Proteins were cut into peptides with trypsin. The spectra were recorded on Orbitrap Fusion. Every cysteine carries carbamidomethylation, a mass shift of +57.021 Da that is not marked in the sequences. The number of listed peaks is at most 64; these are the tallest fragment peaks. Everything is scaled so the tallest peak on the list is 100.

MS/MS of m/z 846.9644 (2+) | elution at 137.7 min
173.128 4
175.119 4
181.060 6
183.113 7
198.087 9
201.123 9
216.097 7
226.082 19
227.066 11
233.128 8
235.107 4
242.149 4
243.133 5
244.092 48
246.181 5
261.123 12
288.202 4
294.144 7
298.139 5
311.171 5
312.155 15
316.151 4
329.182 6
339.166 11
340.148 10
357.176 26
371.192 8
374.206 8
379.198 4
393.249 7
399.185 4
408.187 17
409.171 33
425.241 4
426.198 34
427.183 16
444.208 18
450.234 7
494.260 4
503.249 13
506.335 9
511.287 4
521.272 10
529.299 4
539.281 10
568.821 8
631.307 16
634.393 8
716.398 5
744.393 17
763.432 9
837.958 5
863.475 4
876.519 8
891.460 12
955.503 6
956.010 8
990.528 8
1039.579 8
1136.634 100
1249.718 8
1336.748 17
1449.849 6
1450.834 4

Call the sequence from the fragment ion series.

Given a precursor m/z of 846.9644 and a charge of 2+, the neutral mass equals 1691.914 Da.

y ions read from the C-terminal end; the starting point is water plus a proton (19.018):
y2 246.181: +227.163 = perhaps K + V (order unknown)
y3 393.249: +147.068 = F
y4 506.335: +113.086 = L/I
y5 634.393: +128.058 = Q
y6 763.432: +129.039 = E
y7 876.519: +113.087 = L/I
y8 1039.579: +163.060 = Y
y9 1136.634: +97.055 = P
y10 1249.718: +113.084 = L/I
y11 1336.748: +87.030 = S
What is left from the last y ion to MH+: 356.17 = an unresolved gap

b series read N-terminus first; origin at a proton (1.007):
b2 244.092: +243.085 = perhaps D + Q, or E + N, or G + W (order unknown)
b3 357.176: +113.084 = L/I
b4 444.208: +87.032 = S

Putting the steps together: <gap 243.085>LSLPYLEQLF<gap 227.163>. This is not a full sequence. L = Leu or Ile.

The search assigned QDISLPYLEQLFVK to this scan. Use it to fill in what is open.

QD accounts for the 243.085 gap (calc. 243.086).
VK accounts for the 227.163 gap (calc. 227.163).
Total: 1691.913 Da calculated, 1691.914 Da from the precursor.

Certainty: near certain
Labelled peaks: 173.128 -> internal IS-CO, 183.113 -> internal IS-H2O, 201.123 -> internal IS, 216.097 -> a2, 226.082 -> b2-H2O, 227.066 -> b2-NH3, 233.128 -> internal PY-CO, 242.149 -> internal QL, 243.133 -> internal LE, 244.092 -> b2, 246.181 -> y2, 261.123 -> internal PY, 298.139 -> internal DIS-H2O, 316.151 -> internal DIS, 329.182 -> a3, 339.166 -> b3-H2O, 340.148 -> b3-NH3, 357.176 -> b3, 371.192 -> internal LEQ, 374.206 -> internal LPY, 393.249 -> y3, 426.198 -> b4-H2O, 427.183 -> b4-NH3, 444.208 -> b4, 503.249 -> internal PYLE, 506.335 -> y4, 511.287 -> y8-H2O(2+), 539.281 -> b5-H2O, 568.821 -> y9(2+), 631.307 -> internal PYLEQ, 634.393 -> y5, 744.393 -> internal PYLEQL, 763.432 -> y6, 837.958 -> precursor-H2O(2+), 876.519 -> y7, 1039.579 -> y8, 1136.634 -> y9, 1249.718 -> y10, 1336.748 -> y11